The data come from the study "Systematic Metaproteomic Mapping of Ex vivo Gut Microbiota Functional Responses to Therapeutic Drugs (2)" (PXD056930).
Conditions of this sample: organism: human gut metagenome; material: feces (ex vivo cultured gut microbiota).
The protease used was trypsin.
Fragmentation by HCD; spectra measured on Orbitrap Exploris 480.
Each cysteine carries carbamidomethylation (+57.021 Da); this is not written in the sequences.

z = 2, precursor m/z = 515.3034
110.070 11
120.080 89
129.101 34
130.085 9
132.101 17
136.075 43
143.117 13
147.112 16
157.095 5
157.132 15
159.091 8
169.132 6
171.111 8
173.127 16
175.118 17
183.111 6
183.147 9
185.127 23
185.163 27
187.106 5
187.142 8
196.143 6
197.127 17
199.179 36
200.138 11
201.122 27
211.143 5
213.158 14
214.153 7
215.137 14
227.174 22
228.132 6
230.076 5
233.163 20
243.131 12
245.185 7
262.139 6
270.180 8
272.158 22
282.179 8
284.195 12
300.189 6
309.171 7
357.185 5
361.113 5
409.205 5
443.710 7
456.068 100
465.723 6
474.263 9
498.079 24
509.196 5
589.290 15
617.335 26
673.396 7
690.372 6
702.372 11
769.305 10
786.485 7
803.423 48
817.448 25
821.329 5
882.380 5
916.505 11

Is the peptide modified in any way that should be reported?
Modifications to report: none.

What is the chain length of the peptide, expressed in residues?
The peptide has 9 residues.

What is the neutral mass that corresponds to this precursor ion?
Computed: 1028.592 Da. Method: (m/z − 1.00728) × 2.

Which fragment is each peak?
y1	175.118
y4	474.263
y5	589.290
y6	702.372
y7	803.423
y8	916.505
b2	227.174
a2	199.179

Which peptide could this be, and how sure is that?
1. ILTLDELGR 0.99

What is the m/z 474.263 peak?
m/z 474.263 represents y4, namely the last 4 residues (ELGR), charge 1+.